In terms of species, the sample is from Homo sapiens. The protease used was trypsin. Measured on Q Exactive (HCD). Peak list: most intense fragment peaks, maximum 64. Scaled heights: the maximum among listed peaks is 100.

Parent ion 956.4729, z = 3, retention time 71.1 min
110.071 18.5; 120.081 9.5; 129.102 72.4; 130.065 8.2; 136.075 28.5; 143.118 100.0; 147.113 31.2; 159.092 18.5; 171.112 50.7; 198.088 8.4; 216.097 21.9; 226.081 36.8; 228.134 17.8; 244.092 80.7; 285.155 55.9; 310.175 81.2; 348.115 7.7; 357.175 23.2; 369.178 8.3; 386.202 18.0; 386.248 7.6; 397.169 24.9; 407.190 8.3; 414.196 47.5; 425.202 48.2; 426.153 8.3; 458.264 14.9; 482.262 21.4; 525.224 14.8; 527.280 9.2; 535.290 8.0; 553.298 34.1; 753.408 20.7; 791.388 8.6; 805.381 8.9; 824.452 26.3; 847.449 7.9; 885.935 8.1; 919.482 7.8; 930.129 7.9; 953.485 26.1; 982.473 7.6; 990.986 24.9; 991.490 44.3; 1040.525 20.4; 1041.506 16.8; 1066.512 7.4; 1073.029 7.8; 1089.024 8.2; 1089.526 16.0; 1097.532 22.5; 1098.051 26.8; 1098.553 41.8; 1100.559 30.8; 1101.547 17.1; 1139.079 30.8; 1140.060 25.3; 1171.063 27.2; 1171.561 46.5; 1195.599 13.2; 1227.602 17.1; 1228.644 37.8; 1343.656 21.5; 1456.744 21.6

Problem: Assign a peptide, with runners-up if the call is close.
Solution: GLNELM[Oxidation]NVC[Carbamidomethyl]QHVLDKFEASIKDYK
Posterior probability: 0.99

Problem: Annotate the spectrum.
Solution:
110.071 imm. H
120.081 imm. F
129.102 y1-H2O
136.075 imm. Y
143.118 a2
147.113 y1
171.112 b2
216.097 internal-NE-CO
226.081 internal-NE-H2O
228.134 internal-LN
244.092 internal-NE
285.155 b3
310.175 y2
357.175 internal-LNE
386.202 a4
397.169 b4-NH3
407.190 y3-H2O
414.196 b4
425.202 y3
426.153 internal-C[Carbamidomethyl]QH
525.224 internal-VC[Carbamidomethyl]QH
527.280 b5
535.290 y4-H2O
553.298 y4
753.408 y6
824.452 y7
953.485 y8
982.473 y16-NH3++
990.986 y16++
991.490 y16++ isotope
1040.525 y17++
1089.024 y18-NH3++
1089.526 y18-NH3++ isotope
1097.532 y18++
1100.559 y9
1171.063 y19++
1171.561 y19++ isotope
1195.599 y20-CH4SO++
1227.602 y20++
1228.644 y10
1456.744 y12